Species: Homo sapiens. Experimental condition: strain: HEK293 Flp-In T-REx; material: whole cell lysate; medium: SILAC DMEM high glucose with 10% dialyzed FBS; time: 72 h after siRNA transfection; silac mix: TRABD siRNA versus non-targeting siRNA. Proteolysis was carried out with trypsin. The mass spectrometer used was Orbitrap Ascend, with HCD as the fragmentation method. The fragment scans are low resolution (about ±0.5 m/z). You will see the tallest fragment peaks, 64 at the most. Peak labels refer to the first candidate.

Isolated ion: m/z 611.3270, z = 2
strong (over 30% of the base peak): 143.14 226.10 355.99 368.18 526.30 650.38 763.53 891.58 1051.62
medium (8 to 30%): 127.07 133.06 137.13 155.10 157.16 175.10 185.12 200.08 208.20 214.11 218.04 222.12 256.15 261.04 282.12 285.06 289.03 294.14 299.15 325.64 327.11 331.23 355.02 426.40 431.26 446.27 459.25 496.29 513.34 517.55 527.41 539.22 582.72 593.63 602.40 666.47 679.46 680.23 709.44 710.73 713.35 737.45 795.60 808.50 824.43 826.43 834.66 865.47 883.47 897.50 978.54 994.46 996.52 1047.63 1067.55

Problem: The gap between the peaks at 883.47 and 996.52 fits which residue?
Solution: Between the peaks lies a gap of 113.05, matching leucine or isoleucine (L/I), for which the residue mass is 113.08.

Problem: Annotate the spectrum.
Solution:
155.10 → y1 +K(+8)
226.10 → y2 +A
426.40 → y4 +SI
513.34 → y5 +S
650.38 → y6 +H
763.53 → y7 +I
834.66 → y8 +A
891.58 → y9 +G
446.27 → y9^2
1051.62 → y10 +C(cam)
526.30 → y10^2
331.23 → b3 +GLC(cam)
459.25 → b5 +GA
709.44 → b7 +IH
883.47 → b9 +SS
996.52 → b10 +I
1067.55 → b11 +A
137.13 → y1-H2O
208.20 → y2-H2O
496.29 → y5-NH3
865.47 → b9-H2O
978.54 → b10-H2O
143.14 → a2
431.26 → a5
602.40 → p-H2O^2

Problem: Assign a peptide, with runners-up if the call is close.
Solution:
  GLC(cam)GAIHSSIAK(+8), high

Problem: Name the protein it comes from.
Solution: ATP synthase F(1) complex subunit gamma, mitochondrial (ATP5F1C, P36542), residues 101 to 112.